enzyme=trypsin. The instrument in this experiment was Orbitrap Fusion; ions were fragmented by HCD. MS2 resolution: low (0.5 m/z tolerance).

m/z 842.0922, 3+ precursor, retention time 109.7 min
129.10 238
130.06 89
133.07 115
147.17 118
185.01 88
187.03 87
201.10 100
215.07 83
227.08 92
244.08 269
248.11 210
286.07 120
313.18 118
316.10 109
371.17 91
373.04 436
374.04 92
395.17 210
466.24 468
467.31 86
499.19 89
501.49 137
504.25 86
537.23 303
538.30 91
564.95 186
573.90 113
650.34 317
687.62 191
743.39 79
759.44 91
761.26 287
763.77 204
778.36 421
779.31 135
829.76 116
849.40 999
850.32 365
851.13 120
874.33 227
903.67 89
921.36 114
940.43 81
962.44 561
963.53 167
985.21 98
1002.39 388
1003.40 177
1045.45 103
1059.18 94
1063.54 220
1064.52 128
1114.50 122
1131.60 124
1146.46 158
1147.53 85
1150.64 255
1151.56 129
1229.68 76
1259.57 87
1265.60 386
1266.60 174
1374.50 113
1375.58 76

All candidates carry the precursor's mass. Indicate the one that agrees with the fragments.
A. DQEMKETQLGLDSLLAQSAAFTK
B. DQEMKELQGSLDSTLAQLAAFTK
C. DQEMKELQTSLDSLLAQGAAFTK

B.

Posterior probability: 0.99
Interpreted peaks:
y1+	147.17
y2+	248.11
y3+	395.17
y4+	466.24
y5+	537.23
y6+	650.34
y7+	778.36
y8+	849.40
y9+	962.44
y10+	1063.54
y11+	1150.64
y12+	1265.60
b2+	244.08
b3+	373.04
b4+	504.25
b6+	761.26
b7+	874.33
b8+	1002.39
b10+	1146.46
b10++	573.90
b11+	1259.57
b12+	1374.50
b12++	687.62
y1-H2O+	129.10
b2-NH3+	227.08
b6-H2O+	743.39
b3+ M+1	374.04
y4+ M+1	467.31
y5+ M+1	538.30
y7+ M+1	779.31
y8+ M+1	850.32
y9+ M+1	963.53
b8+ M+1	1003.40
y10+ M+1	1064.52
b10+ M+1	1147.53
y11+ M+1	1151.56
y12+ M+1	1266.60
b12+ M+1	1375.58